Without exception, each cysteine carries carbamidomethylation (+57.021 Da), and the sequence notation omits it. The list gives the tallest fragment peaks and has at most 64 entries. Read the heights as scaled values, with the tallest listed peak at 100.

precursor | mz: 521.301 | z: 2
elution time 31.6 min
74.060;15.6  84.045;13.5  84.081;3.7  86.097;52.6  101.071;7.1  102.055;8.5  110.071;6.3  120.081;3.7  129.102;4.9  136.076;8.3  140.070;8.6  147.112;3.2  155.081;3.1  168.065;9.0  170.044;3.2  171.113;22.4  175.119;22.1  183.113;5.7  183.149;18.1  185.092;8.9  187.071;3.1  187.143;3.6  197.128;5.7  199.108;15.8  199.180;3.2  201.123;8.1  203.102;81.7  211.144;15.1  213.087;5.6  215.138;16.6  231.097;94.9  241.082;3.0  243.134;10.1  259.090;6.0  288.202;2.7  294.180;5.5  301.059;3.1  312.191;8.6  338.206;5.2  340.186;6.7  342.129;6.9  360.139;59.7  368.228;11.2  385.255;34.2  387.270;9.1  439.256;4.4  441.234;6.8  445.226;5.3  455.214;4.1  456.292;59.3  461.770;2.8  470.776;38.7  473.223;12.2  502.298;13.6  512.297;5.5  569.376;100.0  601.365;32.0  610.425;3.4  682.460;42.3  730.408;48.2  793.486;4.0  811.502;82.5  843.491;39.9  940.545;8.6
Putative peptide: TEEILAPLR [very high, 99%]
Mods: none; Elemental formula: C46H80N12O15; Calculated monoisotopic mass: 1040.5866 Da; Explained intensity: 72%; Bond coverage: 8 of 8; Protein match: Glycine--tRNA ligase (NEZAVI_LOCUS5821, A0A9P0H530); Organism: Nezara viridula; Order not fixed by the main ion series: none
Fragment annotation: 175.119 [y1] | 288.202 [y2] | 385.255 [y3] | 456.292 [y4] | 569.376 [y5] | 682.460 [y6] | 811.502 [y7] | 940.545 [y8] | 470.776 [y8++] | 231.097 [b2] | 360.139 [b3] | 473.223 [b4] | 368.228 [y3-NH3] | 793.486 [y7-H2O] | 461.770 [y8-H2O++] | 213.087 [b2-H2O] | 342.129 [b3-H2O] | 455.214 [b4-H2O] | 74.060 [a1] | 203.102 [a2] | 445.226 [a4] | 512.297 [precursor-H2O++] | 183.149 [int. PL-CO] | 211.144 [int. PL] | 215.138 [int. EI-CO] | 241.082 [int. EE-H2O] | 243.134 [int. EI] | 259.090 [int. EE] | 84.045 [immonium E-H2O] | 86.097 [immonium L/I] | 102.055 [immonium E]

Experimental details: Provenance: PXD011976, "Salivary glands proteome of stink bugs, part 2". The sample was sourced from Nezara viridula. Salivary glands from four mature females dissected, crushed and sonicated in extraction buffer; reduced, alkylated, cleaned up with a 2D Clean-Up Kit, digested in solution with trypsin; LC-MS/MS on Q Exactive Plus, positive ion mode. Recorded for this sample: material: salivary glands; sex and stage: mature female; extract: soluble protein extract, trypsin digest. The protein sample was treated with trypsin for digestion. Instrument of acquisition: Q Exactive Plus.